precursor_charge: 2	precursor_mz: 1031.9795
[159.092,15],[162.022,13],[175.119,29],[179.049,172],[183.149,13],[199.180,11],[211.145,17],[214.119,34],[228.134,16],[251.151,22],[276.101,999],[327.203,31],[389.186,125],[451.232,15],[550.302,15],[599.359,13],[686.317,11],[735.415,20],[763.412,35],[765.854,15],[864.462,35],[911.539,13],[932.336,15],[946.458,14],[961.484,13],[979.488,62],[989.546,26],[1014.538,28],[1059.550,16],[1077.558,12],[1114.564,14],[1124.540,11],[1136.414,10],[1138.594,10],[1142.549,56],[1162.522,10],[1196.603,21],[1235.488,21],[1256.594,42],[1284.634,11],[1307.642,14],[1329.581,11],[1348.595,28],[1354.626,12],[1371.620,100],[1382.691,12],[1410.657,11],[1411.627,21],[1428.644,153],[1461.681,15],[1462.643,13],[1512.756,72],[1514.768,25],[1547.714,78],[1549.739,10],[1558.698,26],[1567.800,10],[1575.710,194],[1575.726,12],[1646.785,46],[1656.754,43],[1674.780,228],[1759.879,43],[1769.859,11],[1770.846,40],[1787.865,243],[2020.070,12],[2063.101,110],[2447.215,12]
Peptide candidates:
* VNLIGEHTDYNDGFVLPC[+57.0215] 99%
Mods: carbamidomethylation on C18; Precursor error: -1.0 ppm; Bond coverage: 13 of 17; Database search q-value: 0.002; Protein: Galactokinase (galK, A0AAW6NX76); Neutral mass: 2061.944 Da; Specificity: one end was not made by the enzyme; Stretches of unproven order: V1-N2, I4-H7
Interpreted peaks:
m/z 276.101: y2
m/z 1787.865: b16
m/z 1674.780: b15
m/z 1575.710: b14
m/z 179.049: y1
m/z 1428.644: b13
m/z 389.186: y3
m/z 1371.620: b12
m/z 1547.714: a14
m/z 979.488: b9
m/z 1142.549: b10
m/z 1646.785: a15
m/z 1759.879: a16
m/z 1256.594: b11
m/z 1770.846: b16-NH3
m/z 864.462: b8
m/z 763.412: b7
m/z 214.119: b2
m/z 327.203: b3
m/z 1558.698: b14-NH3
m/z 1411.627: b13-NH3
m/z 735.415: a7
m/z 211.145: int(LP)
m/z 228.134: int(NL)
m/z 183.149: int(LP-CO)
m/z 961.484: b9-H2O
m/z 1769.859: b16-H2O
m/z 1124.540: b10-H2O
m/z 686.317: b12++

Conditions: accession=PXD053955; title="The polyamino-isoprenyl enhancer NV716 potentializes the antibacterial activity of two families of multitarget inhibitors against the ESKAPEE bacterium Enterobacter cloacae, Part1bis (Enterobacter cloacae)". Organism of origin: Enterobacter cloacae. Sample details: strain: ATCC 23355; material: cell lysate; extract: streptavidin enrichment of click-labelled proteins. Proteins were cut into peptides with trypsin. Recorded on Q Exactive Plus. Fragments with a clear isotope pattern were recalculated as singly charged ions.